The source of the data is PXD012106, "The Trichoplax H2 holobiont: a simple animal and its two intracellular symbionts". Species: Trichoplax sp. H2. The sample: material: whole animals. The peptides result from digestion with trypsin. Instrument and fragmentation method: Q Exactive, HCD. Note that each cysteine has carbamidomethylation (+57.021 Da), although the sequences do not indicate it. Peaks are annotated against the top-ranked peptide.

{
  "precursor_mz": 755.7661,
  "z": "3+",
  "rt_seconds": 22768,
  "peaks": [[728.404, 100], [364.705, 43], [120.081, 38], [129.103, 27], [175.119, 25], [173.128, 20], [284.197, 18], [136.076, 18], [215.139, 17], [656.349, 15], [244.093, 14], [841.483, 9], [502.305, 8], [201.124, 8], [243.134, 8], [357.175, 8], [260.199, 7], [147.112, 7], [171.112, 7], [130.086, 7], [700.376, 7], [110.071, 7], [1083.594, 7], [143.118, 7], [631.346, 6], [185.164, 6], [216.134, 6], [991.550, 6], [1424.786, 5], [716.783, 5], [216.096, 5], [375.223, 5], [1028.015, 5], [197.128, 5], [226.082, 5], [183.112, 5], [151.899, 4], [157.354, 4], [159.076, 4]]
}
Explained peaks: a(2) (143.118) | b(2) (171.112) | y(1) (175.119) | int EL-CO (215.139) | int DQ-CO (216.096) | int SK (216.134) | int EL (243.134) | int DQ (244.093) | b(3) (284.197) | int DQL (357.175) | y(6)(2+) (364.705) | y(4) (502.305) | y(5) (631.346) | b(12)(2+) (656.349) | y(6) (728.404) | y(7) (841.483) | y(17)(2+) (991.550) | b(13) (1424.786)
Proposed peptide: LGLVDQLVSKEELLPEAQKR
Reliability: strong, 90%
Mods: none; Elemental formula: C100H173N27O32; Calculated monoisotopic mass: 2264.2740 Da; Error: +1.1 ppm; Matched intensity: 61%; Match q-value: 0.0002; Protein: Enoyl-CoA delta isomerase 1, mitochondrial (TRIADDRAFT_60851, B3S9B9); Residues: 181-200; Observed mass: 2264.276 Da